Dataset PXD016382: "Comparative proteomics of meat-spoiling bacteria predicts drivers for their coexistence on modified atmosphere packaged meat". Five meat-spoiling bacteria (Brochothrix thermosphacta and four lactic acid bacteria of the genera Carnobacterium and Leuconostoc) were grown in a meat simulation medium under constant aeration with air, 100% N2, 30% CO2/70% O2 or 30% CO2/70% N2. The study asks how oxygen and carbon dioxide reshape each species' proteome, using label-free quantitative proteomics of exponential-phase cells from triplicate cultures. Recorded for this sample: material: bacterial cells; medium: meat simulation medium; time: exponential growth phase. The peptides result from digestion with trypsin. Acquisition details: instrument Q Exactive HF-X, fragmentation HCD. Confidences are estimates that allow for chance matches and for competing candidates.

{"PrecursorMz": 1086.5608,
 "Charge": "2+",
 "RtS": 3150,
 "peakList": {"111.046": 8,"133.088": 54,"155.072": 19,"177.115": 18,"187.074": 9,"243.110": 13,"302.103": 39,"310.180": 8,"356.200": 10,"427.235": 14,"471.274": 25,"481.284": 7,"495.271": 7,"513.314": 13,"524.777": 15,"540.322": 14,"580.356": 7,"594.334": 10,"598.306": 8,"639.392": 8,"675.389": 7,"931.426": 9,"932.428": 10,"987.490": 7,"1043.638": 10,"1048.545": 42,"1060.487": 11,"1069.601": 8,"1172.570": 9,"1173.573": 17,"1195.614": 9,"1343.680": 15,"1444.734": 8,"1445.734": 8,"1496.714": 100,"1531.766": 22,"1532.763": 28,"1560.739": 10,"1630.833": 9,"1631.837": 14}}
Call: VVSNLVADYTSGLEREEYK (60%)
Observed mass: 2171.107 Da
Interpreted peaks: 1560.739 y13+, 310.180 y2+, 987.490 y17++